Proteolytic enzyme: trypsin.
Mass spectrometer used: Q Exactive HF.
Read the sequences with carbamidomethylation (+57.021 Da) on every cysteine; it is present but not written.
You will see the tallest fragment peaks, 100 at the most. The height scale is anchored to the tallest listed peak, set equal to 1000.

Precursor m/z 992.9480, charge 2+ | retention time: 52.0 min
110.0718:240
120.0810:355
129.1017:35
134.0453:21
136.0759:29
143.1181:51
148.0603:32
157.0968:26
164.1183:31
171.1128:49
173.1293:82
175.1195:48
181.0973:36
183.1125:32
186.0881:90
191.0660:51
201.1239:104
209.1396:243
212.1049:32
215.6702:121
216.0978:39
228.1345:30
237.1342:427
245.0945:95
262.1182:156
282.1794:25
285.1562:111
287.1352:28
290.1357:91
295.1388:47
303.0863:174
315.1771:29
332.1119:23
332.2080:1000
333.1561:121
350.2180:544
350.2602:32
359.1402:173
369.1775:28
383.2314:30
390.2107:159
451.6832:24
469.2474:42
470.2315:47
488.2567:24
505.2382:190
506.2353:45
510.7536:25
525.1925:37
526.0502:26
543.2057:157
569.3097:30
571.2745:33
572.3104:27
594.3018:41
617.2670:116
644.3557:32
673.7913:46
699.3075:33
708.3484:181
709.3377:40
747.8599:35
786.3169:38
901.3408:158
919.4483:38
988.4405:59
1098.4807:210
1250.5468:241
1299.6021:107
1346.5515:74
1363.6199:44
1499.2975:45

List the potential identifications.
HVIPM[+15.9949]NPNTDDLFNAVGD, 0.90

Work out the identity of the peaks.
332.2080 is b3-18, 350.2180 is b3, 237.1342 is b2, 120.0810 is immonium F, 209.1396 is a2, 1250.5468 is b11, 110.0718 is immonium H, 708.3484 is b6, 359.1402 is int. PM[+15.9949]N, 543.2057 is int. PNTDD, 262.1182 is int. FN, 333.1561 is int. FNA, 617.2670 is b11-17^2, 285.1562 is int. NAV, 245.0945 is int. PM[+15.9949], 290.1357 is y3, 186.0881 is int. NA, 143.1181 is int. AV-28, 191.0660 is y2, 171.1128 is int. AV, 1363.6199 is b12, 594.3018 is b5, 216.0978 is int. NT, 919.4483 is b8, 129.1017 is int. VG-28, 212.1049 is int. NP, 228.1345 is int. AVG, 157.0968 is int. VG, 510.7536 is b9^2, 134.0453 is y1

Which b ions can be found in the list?
b2, b3, b5, b6, b8, b9, b11 and b12.

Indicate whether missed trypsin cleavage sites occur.
No.

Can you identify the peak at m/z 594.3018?
The ion observed at m/z 594.3018 is b5. It represents the first 5 residues (HVIPM), charge 1+.